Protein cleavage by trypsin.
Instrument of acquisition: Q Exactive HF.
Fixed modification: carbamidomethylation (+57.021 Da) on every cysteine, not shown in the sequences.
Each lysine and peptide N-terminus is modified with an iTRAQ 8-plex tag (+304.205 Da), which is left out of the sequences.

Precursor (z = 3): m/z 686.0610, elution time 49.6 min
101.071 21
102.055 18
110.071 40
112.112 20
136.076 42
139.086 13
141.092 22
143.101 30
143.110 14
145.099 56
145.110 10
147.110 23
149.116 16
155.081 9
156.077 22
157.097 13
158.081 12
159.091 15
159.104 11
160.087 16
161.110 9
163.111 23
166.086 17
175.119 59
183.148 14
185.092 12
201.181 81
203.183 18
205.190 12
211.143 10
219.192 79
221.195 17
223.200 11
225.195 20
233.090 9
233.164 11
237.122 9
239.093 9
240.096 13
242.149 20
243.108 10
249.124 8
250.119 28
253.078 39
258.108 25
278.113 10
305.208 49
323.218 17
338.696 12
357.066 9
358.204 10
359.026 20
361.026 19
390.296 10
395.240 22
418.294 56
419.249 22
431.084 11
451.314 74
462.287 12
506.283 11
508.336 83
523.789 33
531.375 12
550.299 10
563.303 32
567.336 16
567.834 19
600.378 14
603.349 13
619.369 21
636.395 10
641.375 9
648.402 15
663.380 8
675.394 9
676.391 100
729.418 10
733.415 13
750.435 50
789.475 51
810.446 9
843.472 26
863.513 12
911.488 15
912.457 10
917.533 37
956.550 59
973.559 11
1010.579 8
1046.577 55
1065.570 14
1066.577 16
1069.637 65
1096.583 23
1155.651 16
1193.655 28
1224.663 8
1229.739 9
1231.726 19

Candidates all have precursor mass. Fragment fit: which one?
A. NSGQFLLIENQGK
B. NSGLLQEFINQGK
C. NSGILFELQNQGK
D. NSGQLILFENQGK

B, sequence NSGLLQEFINQGK. Tally of matched b and y ions: 7 for A, 14 for B, 10 for C and 8 for D.

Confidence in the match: 99%
Labelled peaks: 676.391 [b4]; 508.336 [y2]; 451.314 [y1]; 1046.577 [b7]; 789.475 [b5]; 750.435 [y4]; 305.208 [intact tag]; 917.533 [b6]; 563.303 [b3]; 1193.655 [b8]; 419.249 [b1]; 101.071 [imm. Q]; 619.369 [y3-NH3]; 102.055 [imm. E]; 733.415 [y4-NH3]; 863.513 [y5]; 506.283 [b2]; 636.395 [y3]; 810.446 [y12-H2O^2]; 1010.579 [y6]